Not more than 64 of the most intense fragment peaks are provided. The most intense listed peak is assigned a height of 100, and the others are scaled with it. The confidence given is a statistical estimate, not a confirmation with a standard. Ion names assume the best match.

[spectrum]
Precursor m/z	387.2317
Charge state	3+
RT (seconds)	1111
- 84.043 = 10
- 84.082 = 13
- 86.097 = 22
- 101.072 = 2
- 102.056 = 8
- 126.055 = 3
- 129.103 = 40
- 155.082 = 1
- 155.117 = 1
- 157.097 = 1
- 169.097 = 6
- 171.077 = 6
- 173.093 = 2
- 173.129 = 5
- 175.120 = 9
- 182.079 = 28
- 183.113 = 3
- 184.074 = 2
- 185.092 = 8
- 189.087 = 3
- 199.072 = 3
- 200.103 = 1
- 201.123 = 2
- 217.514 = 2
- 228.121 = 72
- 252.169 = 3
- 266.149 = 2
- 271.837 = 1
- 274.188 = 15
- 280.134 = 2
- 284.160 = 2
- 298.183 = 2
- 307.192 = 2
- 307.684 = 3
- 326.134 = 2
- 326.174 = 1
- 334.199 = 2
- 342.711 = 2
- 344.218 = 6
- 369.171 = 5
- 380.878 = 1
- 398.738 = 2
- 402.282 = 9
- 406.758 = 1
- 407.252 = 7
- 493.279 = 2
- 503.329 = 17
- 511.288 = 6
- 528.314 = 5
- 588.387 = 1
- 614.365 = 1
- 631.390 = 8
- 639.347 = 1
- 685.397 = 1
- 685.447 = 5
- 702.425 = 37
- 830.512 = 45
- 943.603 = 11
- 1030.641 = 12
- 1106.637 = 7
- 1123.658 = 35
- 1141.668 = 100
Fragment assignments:
| m/z | ion |
|---|---|
| 175.120 | y(1) |
| 274.188 | y(2) |
| 402.282 | y(3) |
| 503.329 | y(4) |
| 252.169 | y(4) 2+ |
| 631.390 | y(5) |
| 702.425 | y(6) |
| 830.512 | y(7) |
| 943.603 | y(8) |
| 1030.641 | y(9) |
| 344.218 | y(9) 3+ |
| 614.365 | y(5)-NH3 |
| 307.192 | y(5)-H2O 2+ |
| 307.684 | y(5)-NH3 2+ |
| 685.397 | y(6)-NH3 |
| 342.711 | y(6)-H2O 2+ |
| 406.758 | y(7)-H2O 2+ |
| 407.252 | y(7)-NH3 2+ |
| 199.072 | b(2)-H2O |
| 511.288 | b(5)-H2O |
| 639.347 | b(6)-H2O |
| 102.056 | a(1) |
| 189.087 | a(2) |
| 84.082 | Imm-K-NH3 |
| 86.097 | Imm-L/I |
| 101.072 | Imm-Q |
Possible sequences: {"ESIKAQTKVR": "99%"}
Modified residues: none
Error: +1.0 ppm
Cleavages seen: 9 of 9
Protein: Unconventional myosin-Ib (MYO1B, O43795)
Order not shown by the fragments: none

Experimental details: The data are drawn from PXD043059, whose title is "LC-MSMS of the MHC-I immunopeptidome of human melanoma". The sample analysed here came from Homo sapiens. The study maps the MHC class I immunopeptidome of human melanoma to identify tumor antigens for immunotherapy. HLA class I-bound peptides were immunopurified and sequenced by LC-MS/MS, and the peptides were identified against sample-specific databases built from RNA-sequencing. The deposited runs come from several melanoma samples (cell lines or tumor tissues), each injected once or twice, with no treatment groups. Recorded for this sample: extract: MHC class I immunoprecipitated peptides. Protease treatment was omitted before the peptides were measured. The mass spectrometer was orbitrap.